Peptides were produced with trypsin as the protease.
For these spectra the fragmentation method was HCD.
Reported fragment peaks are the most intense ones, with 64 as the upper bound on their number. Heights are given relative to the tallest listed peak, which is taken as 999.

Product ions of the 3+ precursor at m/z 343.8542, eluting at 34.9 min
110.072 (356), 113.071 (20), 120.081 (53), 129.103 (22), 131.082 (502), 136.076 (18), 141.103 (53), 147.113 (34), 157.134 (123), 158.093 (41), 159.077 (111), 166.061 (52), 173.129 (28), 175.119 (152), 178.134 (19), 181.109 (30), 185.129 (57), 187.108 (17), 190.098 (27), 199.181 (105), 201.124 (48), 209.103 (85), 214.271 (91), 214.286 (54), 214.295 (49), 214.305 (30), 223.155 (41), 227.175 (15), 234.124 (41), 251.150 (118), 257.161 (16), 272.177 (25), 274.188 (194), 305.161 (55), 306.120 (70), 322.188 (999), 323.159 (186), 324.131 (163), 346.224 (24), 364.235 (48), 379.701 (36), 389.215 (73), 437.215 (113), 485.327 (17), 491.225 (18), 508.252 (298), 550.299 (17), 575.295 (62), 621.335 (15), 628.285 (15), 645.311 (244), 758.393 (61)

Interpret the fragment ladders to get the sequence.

Precursor record: m/z 343.8542 | charge 3+ | neutral mass 1028.541 Da.

Series: y; read from: C-terminus; start: water plus a proton (19.018):
y1 175.119: +156.101 = R
y2 322.188: +147.069 = F
y3 437.215: +115.027 = D
y4 508.252: +71.037 = A
y5 645.311: +137.059 = H
y6 758.393: +113.082 = L/I
Step from the last y ion to MH+: 271.16 = residues not identified by this step

The steps fix [gap 271.16]LHADFR, where a mass stands for residues that they leave open. L stands for leucine or isoleucine, which have the same mass.

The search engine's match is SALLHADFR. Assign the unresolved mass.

271.16 Da is SAL, whose residues add up to 271.153.
The whole peptide comes to 1028.540 Da, against 1028.541 measured.

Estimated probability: 0.99
Labelled peaks:
ion	m/z
H immonium	110.072
F immonium	120.081
a2	131.082
internal AL-CO	157.134
y1-NH3	158.093
b2	159.077
y1	175.119
internal HA-CO	181.109
internal AL	185.129
internal LL-CO	199.181
internal HA	209.103
internal LH-CO	223.155
internal LL	227.175
internal LH	251.150
y2-NH3	305.161
y2	322.188
y5^2	323.159
internal HAD	324.131
internal LLH	364.235
y6^2	379.701
y3	437.215
y4-NH3	491.225
y4	508.252
y5-NH3	628.285
y5	645.311
y6	758.393